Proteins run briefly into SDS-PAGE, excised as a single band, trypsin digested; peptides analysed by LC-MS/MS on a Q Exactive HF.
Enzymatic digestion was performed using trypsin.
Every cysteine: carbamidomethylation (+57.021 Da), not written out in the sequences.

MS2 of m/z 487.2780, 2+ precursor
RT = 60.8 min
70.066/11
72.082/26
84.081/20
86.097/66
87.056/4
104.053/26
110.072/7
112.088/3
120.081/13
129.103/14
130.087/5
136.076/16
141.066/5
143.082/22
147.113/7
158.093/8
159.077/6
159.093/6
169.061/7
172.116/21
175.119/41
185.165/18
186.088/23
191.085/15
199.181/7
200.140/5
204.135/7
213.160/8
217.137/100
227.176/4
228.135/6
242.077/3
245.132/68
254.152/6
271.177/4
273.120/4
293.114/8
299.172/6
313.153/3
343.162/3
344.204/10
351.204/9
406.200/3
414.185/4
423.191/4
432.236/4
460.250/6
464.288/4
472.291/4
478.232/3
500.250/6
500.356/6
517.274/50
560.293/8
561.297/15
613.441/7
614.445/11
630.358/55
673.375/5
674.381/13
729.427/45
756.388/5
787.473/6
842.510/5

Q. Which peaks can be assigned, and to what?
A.
72.082 immonium V
86.097 immonium L/I
104.053 immonium M
112.088 immonium R-NH3
158.093 y1-NH3
175.119 y1
185.165 LV-CO internal
213.160 LV internal
217.137 a2
228.135 IGG internal
245.132 b2
273.120 y2-NH3
343.162 GGLD internal
344.204 b3
460.250 y4
500.250 y5-NH3
517.274 y5
630.358 y6
729.427 y7
842.510 y8

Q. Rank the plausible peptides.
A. MLVIGGLDR (very strong, 99%)

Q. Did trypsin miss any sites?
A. Missed sites: 0.

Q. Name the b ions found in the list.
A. b2 and b3.